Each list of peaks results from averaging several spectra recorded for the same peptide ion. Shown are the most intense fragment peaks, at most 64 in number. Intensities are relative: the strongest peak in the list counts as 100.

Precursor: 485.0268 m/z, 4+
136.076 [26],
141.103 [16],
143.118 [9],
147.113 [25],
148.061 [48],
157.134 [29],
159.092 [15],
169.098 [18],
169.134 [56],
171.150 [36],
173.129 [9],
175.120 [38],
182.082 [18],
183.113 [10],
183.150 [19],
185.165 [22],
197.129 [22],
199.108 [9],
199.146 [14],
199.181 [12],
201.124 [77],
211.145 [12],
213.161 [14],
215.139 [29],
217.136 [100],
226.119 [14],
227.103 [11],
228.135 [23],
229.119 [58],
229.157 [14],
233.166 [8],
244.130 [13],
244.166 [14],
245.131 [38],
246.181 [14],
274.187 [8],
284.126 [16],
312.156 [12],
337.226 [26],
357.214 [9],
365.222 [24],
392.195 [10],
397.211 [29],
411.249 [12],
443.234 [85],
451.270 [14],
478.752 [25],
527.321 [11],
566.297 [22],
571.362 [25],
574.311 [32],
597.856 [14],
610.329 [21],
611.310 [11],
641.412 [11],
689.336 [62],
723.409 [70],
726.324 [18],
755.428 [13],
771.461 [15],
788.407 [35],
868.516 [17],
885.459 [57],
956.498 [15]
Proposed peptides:
- IDKLVAIDIAPVDYHVR	confident
Chemical formula: C89H145N23O25
Bonds covered: 11 of 16
Protein match: Esterase YbfF (ybfF, P75736)
Location: 106-122
Organism: Escherichia coli
Order not shown by the fragments: I1-D2, L4-D8
What each peak is: imm(Y) 136.076 | y1 175.120 | a2 201.124 | b2 229.119 | y2 274.187 | int. PVD 312.156 | b3 357.214 | int. DIAP 397.211 | y3 411.249 | y7^2 443.234 | y8^2 478.752 | y4 574.311 | y5 689.336 | y6 788.407 | b8 868.516 | y7 885.459 | y8 956.498

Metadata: Sample from Escherichia coli. Peptides were fragmented with HCD.